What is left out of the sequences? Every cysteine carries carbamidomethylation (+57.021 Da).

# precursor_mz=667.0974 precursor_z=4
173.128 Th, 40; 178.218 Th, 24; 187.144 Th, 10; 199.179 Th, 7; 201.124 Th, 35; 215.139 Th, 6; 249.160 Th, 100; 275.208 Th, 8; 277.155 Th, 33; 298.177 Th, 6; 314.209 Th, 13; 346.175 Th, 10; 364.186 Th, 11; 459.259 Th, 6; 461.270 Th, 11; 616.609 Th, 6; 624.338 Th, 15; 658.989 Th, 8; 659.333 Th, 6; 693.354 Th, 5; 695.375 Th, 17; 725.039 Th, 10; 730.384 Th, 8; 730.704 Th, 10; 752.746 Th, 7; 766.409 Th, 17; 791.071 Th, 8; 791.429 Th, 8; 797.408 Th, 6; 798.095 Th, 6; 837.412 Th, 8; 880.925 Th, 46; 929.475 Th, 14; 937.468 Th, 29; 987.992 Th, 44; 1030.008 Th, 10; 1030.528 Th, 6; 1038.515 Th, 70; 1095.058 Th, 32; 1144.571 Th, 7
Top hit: YLSLLTTLSNRVCSQYAAYGEKK
Estimated confidence: firm, 99%
Mods: only the fixed ones; Theoretical neutral mass: 2664.3581 Da; Error: +0.9 ppm; Share of listed intensity explained: 84%; Cleavages seen: 15 of 22; Species: Macaca mulatta; Measured neutral mass: 2664.360 Da; Residues whose order the peaks leave open: Y1-L2, N10-C13, S14-Q15, G20-E21
Explained peaks: 173.128 is int LS-28; 187.144 is int LT-28; 201.124 is int LS; 215.139 is int LT; 249.160 is a2; 275.208 is y2; 277.155 is b2; 314.209 is int LSL; 346.175 is b3-18; 364.186 is b3; 459.259 is b4-18; 461.270 is y4; 624.338 is y5; 658.989 is y17^3; 695.375 is y6; 730.384 is y19^3; 766.409 is y7; 837.412 is y14^2; 880.925 is y15^2; 929.475 is y8; 937.468 is y16^2; 987.992 is y17^2; 1030.008 is y18-17^2; 1038.515 is y18^2; 1095.058 is y19^2; 1144.571 is y10

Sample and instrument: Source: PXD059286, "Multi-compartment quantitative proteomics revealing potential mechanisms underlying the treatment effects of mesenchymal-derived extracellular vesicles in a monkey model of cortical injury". Material from Macaca mulatta was analysed. The sample: material: depleted plasma; health: cortical injury of primary motor cortex; time: 14 days after injury (before second infusion). Digestion protease: trypsin. Instrument: Orbitrap Fusion Lumos, HCD.